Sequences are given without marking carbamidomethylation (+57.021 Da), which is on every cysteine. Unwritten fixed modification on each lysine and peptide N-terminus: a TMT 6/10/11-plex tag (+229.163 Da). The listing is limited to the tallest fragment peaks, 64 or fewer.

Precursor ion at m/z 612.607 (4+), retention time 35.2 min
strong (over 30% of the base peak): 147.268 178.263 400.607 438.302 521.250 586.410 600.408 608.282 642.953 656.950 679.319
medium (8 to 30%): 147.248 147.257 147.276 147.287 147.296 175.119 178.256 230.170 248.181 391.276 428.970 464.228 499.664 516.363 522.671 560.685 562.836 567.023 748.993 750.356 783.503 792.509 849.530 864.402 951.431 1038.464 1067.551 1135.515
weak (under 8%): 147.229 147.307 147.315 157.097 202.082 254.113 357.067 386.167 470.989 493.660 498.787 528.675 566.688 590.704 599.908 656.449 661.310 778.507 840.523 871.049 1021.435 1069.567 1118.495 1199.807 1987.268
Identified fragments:
175.12: y1
464.23: y4
521.25: y5
608.28: y6
679.32: y7
750.36: y8
864.40: y9
951.43: y10
1038.46: y11
1135.52: y12
516.36: b3++
1199.81: b5
600.41: b5++
400.61: b5+++
656.95: b6++
438.30: b6+++
748.99: b8++
499.66: b8+++
792.51: b9++
528.68: b9+++
849.53: b10++
566.69: b10+++
661.31: y7-H2O
1021.44: y11-NH3
1118.50: y12-NH3
783.50: b9-H2O++
840.52: b10-H2O++
202.08: int(SN)
386.17: int(PSSN)
230.17: intact tag
567.02: b10+++ isotope
Putative peptide: KKSPAIPSSNAASGGMTR, confident, 99%
Calculated mass: 2446.3935 Da; Bonds covered: 12 of 17; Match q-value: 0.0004; Measured neutral mass: 2446.399 Da; Residues whose order the peaks leave open: K1-S3, P4-A5, G15-T17

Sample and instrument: The sample material stems from Cricetulus griseus. Conditions of this sample: tmt channels: CHO-K1-IgG cells, CHL-YN-IgG cells, lung tissue (triplicates); fraction: 23. The digest was prepared with trypsin. Data were collected with HCD fragmentation on Orbitrap Fusion Lumos.